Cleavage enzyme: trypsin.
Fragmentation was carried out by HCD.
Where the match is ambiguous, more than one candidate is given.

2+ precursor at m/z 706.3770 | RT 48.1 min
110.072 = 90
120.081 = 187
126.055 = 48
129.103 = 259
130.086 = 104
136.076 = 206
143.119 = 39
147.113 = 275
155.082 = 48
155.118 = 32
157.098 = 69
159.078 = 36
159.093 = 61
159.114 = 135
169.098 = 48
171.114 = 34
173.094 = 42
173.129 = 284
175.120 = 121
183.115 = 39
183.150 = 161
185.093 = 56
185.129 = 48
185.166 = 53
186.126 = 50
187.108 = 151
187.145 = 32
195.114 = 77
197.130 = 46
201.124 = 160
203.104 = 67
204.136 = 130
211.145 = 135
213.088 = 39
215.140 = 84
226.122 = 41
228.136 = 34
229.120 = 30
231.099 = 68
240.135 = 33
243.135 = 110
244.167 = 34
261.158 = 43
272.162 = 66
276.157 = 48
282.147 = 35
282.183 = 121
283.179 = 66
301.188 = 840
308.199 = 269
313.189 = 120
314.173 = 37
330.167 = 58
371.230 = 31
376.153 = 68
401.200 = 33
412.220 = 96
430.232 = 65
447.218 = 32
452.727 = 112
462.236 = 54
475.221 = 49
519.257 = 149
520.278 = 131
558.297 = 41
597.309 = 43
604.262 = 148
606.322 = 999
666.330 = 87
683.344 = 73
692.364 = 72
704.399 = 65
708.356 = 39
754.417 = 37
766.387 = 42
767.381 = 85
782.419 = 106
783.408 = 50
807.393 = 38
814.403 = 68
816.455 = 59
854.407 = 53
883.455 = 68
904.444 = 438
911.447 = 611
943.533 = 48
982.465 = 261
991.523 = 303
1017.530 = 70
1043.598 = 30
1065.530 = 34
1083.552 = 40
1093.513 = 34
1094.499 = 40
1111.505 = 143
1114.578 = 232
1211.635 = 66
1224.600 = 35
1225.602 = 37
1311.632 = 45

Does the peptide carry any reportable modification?
Negative.

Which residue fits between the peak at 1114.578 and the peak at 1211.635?
The difference is 97.057, which corresponds to proline (P), residue mass 97.053.

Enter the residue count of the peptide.
It contains 13 residues.

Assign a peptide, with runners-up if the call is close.
#1 LSPPLPDYVEPGK [high]

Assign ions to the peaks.
- 606.32: y11^2+
- 301.19: y3
- 904.44: y8
- 173.13: a2
- 147.11: y1
- 308.20: int PPL
- 129.10: y1-H2O
- 1114.58: y10
- 136.08: imm. Y
- 183.15: int PL-CO
- 201.12: b2
- 187.11: y2-NH3
- 604.26: int PDYVE
- 211.15: int PL
- 520.28: int PPLPD
- 204.14: y2
- 452.73: y8^2+
- 130.09: y1-NH3
- 412.22: y4-H2O
- 195.11: int PP
- 683.34: int PPLPDY
- 692.36: y6
- 1017.53: y9
- 157.10: int SP-CO
- 376.15: int PDY
- 883.46: b8
- 1211.64: y11
- 283.18: y3-H2O
- 430.23: y4
- 185.09: int SP
- 186.13: y2-H2O
- 475.22: int PDYV
- 155.08: int PG
- 183.12: b2-H2O
- 213.09: int PD
- 807.39: y7
- 282.15: int SPP
- 229.12: int VE
Another precursor seems to contribute: VSIEAGSTFGWEK (2+), giving y2 276.16, y3 462.24, y4 519.26, y5 666.33, y6 767.38, y7 854.41, y9 982.47, y10 1111.51, y11 1224.60, y12 1311.63